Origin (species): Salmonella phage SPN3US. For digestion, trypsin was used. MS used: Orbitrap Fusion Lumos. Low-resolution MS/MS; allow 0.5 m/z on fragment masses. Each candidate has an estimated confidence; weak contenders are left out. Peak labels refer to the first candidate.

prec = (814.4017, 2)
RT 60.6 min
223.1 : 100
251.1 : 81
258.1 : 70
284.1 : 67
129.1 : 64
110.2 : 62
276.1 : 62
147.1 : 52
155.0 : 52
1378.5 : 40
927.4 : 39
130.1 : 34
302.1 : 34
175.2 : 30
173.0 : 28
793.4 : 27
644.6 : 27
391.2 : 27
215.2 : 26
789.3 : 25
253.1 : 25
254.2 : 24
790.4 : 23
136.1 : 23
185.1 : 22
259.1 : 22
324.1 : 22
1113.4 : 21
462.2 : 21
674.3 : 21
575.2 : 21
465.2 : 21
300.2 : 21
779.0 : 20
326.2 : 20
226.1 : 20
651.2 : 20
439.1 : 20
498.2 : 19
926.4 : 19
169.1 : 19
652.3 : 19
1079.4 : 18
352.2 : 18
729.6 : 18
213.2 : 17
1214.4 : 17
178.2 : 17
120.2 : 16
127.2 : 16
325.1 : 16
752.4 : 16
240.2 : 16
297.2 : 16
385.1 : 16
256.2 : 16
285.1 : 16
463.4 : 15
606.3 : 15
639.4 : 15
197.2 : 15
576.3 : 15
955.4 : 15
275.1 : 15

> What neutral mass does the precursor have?
1626.789 Da, calculated as (m/z − 1.00728) × 2.

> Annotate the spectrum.
147.1 -> y1 +K | 276.1 -> y2 +E | 391.2 -> y3 +D | 462.2 -> y4 +A | 575.2 -> y5 +L | 674.3 -> y6 +V | 789.3 -> y7 +D | 926.4 -> y8 +H | 779.0 -> y13^2+ | 173.0 -> b2 +AT | 302.1 -> b3 +E | 129.1 -> y1-H2O | 258.1 -> y2-H2O | 155.0 -> b2-H2O | 284.1 -> b3-H2O | 498.2 -> b5-H2O | 110.2 -> immonium H

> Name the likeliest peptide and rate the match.
ATELTWHDVLADEK
P(correct): 99%

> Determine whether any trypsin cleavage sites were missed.
Missed sites: 0.